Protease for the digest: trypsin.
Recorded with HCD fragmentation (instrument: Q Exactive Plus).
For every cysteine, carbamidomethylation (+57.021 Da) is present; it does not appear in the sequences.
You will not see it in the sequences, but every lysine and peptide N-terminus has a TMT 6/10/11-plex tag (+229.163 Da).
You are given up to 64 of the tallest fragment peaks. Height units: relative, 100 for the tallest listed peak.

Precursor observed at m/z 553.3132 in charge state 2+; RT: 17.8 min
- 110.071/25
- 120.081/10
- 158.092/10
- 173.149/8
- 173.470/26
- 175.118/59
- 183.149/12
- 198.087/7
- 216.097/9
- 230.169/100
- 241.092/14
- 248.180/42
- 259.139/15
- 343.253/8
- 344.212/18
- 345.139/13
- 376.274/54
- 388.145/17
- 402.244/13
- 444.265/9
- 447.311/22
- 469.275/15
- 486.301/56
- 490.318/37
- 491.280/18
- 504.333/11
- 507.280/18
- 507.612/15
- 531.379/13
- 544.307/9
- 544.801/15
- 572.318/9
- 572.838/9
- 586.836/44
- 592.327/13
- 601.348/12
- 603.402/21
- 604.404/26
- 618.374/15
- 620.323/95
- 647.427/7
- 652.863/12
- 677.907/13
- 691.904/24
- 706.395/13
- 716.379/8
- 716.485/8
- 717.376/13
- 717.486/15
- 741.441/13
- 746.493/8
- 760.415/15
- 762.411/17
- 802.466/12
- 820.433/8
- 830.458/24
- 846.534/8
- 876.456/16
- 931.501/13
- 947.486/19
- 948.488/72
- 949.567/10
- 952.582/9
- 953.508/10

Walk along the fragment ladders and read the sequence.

The precursor's neutral mass is 1104.612 Da, given m/z 553.3132 and charge 2+.

y-ion series, C-terminus onward, starting at 19.018 (water plus a proton):
y1 175.118: +156.100 = R
y? 486.301: +311.183 = residues not identified by this step
y? 762.411: +276.110 = a mass that would fit E + F
How far from the last y ion to MH+? 343.21 = N with the terminal +229.16

The b series is read from the N-terminus and starts from a proton (1.007):
b1 344.212: +343.205 = N with the terminal +229.16
b2 491.280: +147.068 = F
b3 620.323: +129.043 = E
b4 717.376: +97.053 = P
b5 830.458: +113.082 = L/I
b6 931.501: +101.043 = T
From the final b ion to the full peptide (MH+, water subtracted): 156.11 = R

Record: peptide NFEPLTR, matched; mass 1104.613 Da, calculated. The masses do not tell L from I, so that choice is not read from the ladders.

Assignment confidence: 0.99
Fragment annotation: [(175.118, "y1"), (486.301, "y4"), (762.411, "y6"), (344.212, "b1"), (491.280, "b2"), (620.323, "b3"), (717.376, "b4"), (830.458, "b5"), (931.501, "b6"), (158.092, "y1-NH3"), (259.139, "y2-NH3"), (469.275, "y4-NH3"), (592.327, "a3"), (802.466, "a5"), (544.307, "prec-H2O++"), (544.801, "prec-NH3++"), (120.081, "imm(F)"), (230.169, "cleaved tag")]